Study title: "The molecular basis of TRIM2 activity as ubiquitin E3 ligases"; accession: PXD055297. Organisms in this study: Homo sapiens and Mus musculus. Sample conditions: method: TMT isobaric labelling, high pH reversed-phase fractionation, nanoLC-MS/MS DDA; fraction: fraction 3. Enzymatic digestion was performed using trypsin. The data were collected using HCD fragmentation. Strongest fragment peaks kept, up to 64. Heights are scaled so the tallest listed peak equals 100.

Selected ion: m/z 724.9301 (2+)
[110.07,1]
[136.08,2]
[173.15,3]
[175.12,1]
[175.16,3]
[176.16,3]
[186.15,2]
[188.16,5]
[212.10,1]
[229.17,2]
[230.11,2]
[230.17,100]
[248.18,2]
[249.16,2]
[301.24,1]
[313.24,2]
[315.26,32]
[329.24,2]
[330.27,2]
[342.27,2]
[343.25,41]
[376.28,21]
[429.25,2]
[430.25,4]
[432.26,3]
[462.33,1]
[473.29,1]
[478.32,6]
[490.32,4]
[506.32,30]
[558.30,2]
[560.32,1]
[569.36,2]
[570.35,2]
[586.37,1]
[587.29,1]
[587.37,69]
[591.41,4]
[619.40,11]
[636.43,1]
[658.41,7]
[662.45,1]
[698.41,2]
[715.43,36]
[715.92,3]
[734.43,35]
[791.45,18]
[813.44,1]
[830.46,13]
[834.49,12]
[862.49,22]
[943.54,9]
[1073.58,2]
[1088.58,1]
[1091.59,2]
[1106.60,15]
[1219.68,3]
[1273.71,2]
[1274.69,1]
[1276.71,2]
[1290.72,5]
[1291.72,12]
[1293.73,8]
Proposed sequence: (+229.16)-IYLDGAPNK(+229.16) [0.99]
Modifications: a TMT 6/10/11-plex tag on the N-terminus and a TMT 6/10/11-plex tag on K9 | Monoisotopic mass: 1447.8441 Da | Precursor mass error: +1.1 ppm | Matched intensity: 85% | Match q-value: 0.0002 | Precursor neutral mass: 1447.846 Da | Order not shown by the fragments: none
Ions assigned: y1 = 376.28 | y2 = 490.32 | y3 = 587.37 | y4 = 658.41 | y5 = 715.43 | y6 = 830.46 | y7 = 943.54 | y8 = 1106.60 | b1 = 343.25 | b2 = 506.32 | b3 = 619.40 | b4 = 734.43 | b5 = 791.45 | b6 = 862.49 | b8 = 1073.58 | y2-NH3 = 473.29 | y3-H2O = 569.36 | y3-NH3 = 570.35 | y5-NH3 = 698.41 | y6-NH3 = 813.44 | a1 = 315.26 | a2 = 478.32 | a3 = 591.41 | a6 = 834.49 | parent-H2O²⁺ = 715.92 | int(PN) = 212.10 | immonium Y = 136.08 | cleaved tag = 230.17